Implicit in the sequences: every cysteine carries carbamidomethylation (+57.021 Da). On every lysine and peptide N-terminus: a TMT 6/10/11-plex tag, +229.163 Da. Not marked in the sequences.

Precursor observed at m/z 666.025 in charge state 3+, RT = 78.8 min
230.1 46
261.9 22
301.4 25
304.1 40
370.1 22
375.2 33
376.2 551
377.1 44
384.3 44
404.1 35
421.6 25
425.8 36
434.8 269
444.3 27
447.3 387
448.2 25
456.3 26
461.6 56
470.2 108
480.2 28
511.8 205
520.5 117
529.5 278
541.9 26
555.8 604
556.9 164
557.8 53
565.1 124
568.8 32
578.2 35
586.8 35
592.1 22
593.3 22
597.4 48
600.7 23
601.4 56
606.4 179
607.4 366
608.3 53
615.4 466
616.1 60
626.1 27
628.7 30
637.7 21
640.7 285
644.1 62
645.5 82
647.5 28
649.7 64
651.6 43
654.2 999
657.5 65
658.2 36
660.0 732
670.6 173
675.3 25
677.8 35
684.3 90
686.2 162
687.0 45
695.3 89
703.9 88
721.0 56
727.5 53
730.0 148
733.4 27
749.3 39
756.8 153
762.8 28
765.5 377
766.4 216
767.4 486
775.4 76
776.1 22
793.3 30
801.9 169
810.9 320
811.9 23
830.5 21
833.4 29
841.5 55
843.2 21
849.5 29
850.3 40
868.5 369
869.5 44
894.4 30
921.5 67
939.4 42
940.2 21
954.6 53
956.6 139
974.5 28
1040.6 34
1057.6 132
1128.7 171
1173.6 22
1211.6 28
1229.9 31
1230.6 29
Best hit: ITIIGGGDTATCCAK
Estimated probability: 0.99
Close rivals: none in contention
PTMs: only the fixed ones
Molecular formula: C78[13C]8H148N20[15N]2O27S2
Calculated mass: 1995.0535 Da
Bond coverage: 11 of 14
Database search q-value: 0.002
Protein match: Phosphoglycerate kinase 1 (PGK1, P00558)
Position in protein: 368-382
Measured neutral mass: 1995.053 Da
Residues whose order the peaks leave open: I1-T2
Explained peaks: 376.2 (y1+), 447.3 (y2+), 607.4 (y3+), 767.4 (y4+), 868.5 (y5+), 434.8 (y5++), 939.4 (y6+), 1040.6 (y7+), 444.3 (b2+), 670.6 (b4+), 727.5 (b5+), 841.5 (b7+), 956.6 (b8+), 1057.6 (b9+), 1128.7 (b10+), 565.1 (b10++), 615.4 (b11++), 695.3 (b12++), 775.4 (b13++), 810.9 (b14++), 921.5 (y6-H2O+), 511.8 (y7-H2O++), 555.8 (b10-H2O++), 606.4 (b11-H2O++), 801.9 (b14-H2O++), 470.2 (y6++ or b8-H2O++), 520.5 (b9-H2O++ or y7++), 529.5 (b9++ or a3+), 660.0 (parent-H2O+++), 377.1 (y1+ isotope), 448.2 (y2+ isotope), 608.3 (y3+ isotope), 869.5 (y5+ isotope), 940.2 (y6+ isotope)

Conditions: The sample under study is from Homo sapiens. Proteolysis: trypsin. MS instrument: Orbitrap Fusion Lumos | fragmentation: CID. Fragment masses are of low resolution, good to about 0.5 m/z.